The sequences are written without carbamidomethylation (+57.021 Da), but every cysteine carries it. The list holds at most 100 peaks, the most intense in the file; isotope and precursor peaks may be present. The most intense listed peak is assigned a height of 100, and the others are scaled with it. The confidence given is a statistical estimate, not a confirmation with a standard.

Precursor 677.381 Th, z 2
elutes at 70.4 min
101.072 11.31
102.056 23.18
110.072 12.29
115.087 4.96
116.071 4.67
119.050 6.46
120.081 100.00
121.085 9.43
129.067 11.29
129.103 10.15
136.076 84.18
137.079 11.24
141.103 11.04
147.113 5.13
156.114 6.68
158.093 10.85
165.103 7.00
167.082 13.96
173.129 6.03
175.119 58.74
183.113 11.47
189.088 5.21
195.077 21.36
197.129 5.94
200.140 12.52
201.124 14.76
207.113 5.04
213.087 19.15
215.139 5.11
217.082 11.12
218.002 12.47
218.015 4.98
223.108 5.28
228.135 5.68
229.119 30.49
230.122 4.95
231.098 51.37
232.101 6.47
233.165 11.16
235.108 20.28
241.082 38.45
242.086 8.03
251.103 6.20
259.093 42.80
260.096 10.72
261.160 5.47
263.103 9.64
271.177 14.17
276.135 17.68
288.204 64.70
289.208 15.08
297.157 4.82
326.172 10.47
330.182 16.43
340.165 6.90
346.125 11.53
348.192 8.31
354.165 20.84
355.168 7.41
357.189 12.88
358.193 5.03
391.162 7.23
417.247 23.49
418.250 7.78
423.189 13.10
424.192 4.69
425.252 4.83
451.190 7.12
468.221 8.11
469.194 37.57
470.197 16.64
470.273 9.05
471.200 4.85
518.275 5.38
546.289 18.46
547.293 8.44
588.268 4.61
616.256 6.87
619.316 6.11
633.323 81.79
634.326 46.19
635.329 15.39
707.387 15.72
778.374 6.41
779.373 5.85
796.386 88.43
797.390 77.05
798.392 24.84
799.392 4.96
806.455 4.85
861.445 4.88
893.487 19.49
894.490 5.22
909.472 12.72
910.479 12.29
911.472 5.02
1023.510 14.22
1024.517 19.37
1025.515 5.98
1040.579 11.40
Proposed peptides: {"K[+114.0429]AYELALYLR": "probable"}
Modifications: a diglycine remnant of ubiquitin on K1
Chemical formula: C63H100N16O17
Monoisotopic mass: 1352.7452 Da
Protein: Isoform IIb of Profilin-2 (PFN2, P35080-2)
Taxon: Homo sapiens
Observed mass: 1352.747 Da
Ions assigned: 102.056 [immonium E], 136.076 [immonium Y], 137.079 [immonium Y+i], 158.093 [y1-NH3], 175.119 [y1], 271.177 [y2-NH3], 288.204 [y2], 289.208 [y2+i], 297.157 [b2-NH3], 1040.579 [y8]

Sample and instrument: Source organism: Homo sapiens. Experimental condition: strain: U2OS; material: cells; treatment: MG132 (proteasome inhibitor); dose: 10 µM; time: 4 h; medium: DMEM with 10% fetal bovine serum; extract: diGly (K-ε-GG) antibody enrichment; fraction: pool P1. Digestion protease: trypsin. Fragmentation: HCD; instrument: Q Exactive.